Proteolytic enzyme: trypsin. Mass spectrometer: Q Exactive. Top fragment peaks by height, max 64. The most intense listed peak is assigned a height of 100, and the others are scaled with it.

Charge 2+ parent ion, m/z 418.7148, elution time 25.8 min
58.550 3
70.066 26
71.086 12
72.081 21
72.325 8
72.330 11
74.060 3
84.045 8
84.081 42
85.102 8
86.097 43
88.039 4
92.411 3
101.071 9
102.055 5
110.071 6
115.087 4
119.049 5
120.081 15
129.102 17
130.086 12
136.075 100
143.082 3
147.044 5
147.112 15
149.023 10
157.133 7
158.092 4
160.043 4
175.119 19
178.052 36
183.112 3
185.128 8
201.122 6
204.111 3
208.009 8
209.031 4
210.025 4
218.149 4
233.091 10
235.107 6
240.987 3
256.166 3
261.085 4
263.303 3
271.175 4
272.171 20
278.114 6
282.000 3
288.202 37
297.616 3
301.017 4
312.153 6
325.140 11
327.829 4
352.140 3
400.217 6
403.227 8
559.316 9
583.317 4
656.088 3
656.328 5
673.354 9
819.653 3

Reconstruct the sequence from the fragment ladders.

The precursor appears at m/z 418.7148 with charge 2+; its neutral mass is 835.415 Da.

The y series goes from the C-terminus, and its starting value is water plus a proton (19.018):
y1 175.119: +156.101 = R
y2 288.202: +113.083 = L/I
y3 403.227: +115.025 = D
y? 559.316: +156.089 = a gap, perhaps R, or G + V
y? 673.354: +114.038 = N
Remainder from the last y ion to MH+: 163.07 = Y

Partial sequence: YN(156.089 Da)DLR. L stands for leucine or isoleucine, which have the same mass.

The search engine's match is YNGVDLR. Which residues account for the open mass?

Gap 156.089 -> GV (156.090)
Its calculated mass is 835.419 Da, and the precursor gives 835.415.

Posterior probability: 99%
Peak identities:
m/z 72.081: immonium V
m/z 86.097: immonium L/I
m/z 88.039: immonium D
m/z 136.075: immonium Y
m/z 158.092: y1-NH3
m/z 175.119: y1
m/z 261.085: b2-NH3
m/z 271.175: y2-NH3
m/z 278.114: b2
m/z 288.202: y2
m/z 403.227: y3
m/z 559.316: y5
m/z 656.328: y6-NH3
m/z 673.354: y6